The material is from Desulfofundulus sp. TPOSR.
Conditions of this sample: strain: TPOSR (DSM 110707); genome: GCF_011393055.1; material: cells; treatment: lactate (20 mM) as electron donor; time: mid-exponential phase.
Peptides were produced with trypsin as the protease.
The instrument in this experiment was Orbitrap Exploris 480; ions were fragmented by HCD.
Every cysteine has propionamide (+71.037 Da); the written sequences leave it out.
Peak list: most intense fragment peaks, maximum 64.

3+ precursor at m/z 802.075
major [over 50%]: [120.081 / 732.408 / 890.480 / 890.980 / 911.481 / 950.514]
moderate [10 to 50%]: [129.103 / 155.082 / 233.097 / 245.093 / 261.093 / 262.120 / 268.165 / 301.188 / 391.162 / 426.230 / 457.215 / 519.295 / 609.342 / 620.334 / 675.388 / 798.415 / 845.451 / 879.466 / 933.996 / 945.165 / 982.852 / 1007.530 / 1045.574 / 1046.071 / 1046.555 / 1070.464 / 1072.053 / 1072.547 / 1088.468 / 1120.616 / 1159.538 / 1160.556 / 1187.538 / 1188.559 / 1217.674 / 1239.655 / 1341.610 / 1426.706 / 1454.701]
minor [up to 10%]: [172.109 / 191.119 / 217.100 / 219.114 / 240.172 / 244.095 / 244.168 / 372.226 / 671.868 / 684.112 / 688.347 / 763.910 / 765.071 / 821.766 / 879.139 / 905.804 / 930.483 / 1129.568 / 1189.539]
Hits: unidentified
Measured neutral mass: 2403.203 Da